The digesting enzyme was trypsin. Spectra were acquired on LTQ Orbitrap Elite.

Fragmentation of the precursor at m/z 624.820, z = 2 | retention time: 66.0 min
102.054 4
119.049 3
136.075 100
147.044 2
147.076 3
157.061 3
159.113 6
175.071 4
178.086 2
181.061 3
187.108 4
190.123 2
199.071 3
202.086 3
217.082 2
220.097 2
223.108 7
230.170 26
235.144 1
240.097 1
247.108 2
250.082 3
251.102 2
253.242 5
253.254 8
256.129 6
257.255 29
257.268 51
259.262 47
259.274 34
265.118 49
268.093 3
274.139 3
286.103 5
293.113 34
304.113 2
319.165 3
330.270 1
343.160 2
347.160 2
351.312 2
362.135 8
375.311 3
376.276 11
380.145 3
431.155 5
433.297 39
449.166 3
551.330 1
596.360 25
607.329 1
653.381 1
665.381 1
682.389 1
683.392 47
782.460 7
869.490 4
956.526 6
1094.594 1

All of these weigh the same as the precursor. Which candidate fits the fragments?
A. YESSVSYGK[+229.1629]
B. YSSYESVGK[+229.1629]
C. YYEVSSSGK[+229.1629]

A - YESSVSYGK[+229.1629]. Match counts for b and y ions: 9 for A, 3 for B and 2 for C.

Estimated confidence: very strong
Assigned peaks: E immonium (102.054); Y immonium (136.075); internal SS-28 (147.076); internal SS-18 (157.061); internal SV-28 (159.113); internal SS (175.071); internal SV (187.108); internal ES-18 (199.071); internal ES (217.082); internal SY-28 (223.108); intact tag (230.170); internal SY (251.102); internal SSV-18 (256.129); a2 (265.118); internal SSV (274.139); internal ESS-18 (286.103); b2 (293.113); internal ESS (304.113); b3-18 (362.135); y1 (376.276); b3 (380.145); y2 (433.297); b4-18 (449.166); y3 (596.360); y4-18 (665.381); y4 (683.392); y5 (782.460); y6 (869.490); y7 (956.526)